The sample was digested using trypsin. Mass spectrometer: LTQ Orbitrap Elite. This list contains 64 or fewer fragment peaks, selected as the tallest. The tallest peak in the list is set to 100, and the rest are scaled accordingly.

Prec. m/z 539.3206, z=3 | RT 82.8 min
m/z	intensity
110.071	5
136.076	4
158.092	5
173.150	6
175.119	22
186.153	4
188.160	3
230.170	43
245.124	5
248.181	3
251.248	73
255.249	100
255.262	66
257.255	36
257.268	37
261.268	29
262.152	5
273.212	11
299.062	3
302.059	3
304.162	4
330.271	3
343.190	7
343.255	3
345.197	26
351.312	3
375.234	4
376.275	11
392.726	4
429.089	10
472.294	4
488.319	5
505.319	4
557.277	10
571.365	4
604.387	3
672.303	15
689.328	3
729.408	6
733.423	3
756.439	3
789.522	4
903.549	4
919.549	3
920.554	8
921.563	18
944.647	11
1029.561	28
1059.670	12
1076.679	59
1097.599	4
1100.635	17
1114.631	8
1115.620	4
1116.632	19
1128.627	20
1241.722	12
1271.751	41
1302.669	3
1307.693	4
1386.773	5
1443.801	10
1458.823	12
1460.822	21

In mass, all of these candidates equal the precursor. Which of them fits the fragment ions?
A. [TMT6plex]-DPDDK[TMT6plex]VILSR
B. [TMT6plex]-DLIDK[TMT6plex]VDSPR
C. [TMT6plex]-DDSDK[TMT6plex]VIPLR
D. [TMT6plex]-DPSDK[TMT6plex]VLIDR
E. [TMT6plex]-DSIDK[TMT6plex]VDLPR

A - [TMT6plex]-DPDDK[TMT6plex]VILSR.

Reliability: 99%
Fragment matches: y1-NH3 (158.09), y1 (175.12), whole tag (230.17), y2-NH3 (245.12), y2 (262.15), b1 (345.20), y3 (375.23), y4 (488.32), b3 (557.28), b4 (672.30), y6 (944.65), b5 (1029.56), y7 (1059.67), a6 (1100.64), b6 (1128.63), b7 (1241.72), y9 (1271.75)